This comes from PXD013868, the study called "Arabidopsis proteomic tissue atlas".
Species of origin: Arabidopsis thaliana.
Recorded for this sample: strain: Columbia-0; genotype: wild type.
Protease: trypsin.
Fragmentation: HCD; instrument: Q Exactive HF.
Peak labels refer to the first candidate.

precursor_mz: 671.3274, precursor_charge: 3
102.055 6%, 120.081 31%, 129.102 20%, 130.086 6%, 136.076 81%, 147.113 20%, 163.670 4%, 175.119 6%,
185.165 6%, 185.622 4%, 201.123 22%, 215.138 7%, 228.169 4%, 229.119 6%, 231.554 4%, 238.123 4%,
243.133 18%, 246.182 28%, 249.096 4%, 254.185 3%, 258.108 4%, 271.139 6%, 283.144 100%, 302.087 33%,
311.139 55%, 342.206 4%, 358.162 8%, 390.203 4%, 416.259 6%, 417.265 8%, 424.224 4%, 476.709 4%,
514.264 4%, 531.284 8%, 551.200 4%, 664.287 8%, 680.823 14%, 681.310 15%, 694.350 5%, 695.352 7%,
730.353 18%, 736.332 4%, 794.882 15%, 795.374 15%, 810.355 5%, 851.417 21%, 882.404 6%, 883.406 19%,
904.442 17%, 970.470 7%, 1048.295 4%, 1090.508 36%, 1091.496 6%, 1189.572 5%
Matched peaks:
147.113 y1
246.182 y2
904.442 y8
1090.508 y10
1189.572 y11
680.823 y13 2+
730.353 y14 2+
794.882 y15 2+
851.417 y16 2+
311.139 b2
424.224 b3
129.102 y1-H2O
130.086 y1-NH3
228.169 y2-H2O
1091.496 b10-NH3
283.144 a2
201.123 int(EV-CO)
215.138 int(LE-CO)
229.119 int(EV)
243.133 int(LE)
271.139 int(VGN)
342.206 int(LEV)
390.203 int(FLE)
102.055 Imm-E
120.081 Imm-F
136.076 Imm-Y
Peptide candidates:
  YFLEVGNVGEGEDNKDVK | almost certain, 99%
Formula: C88H134N22O32
Calculated monoisotopic mass: 2010.9535 Da
Intensity explained: 72%
Cleavages seen: 9 of 17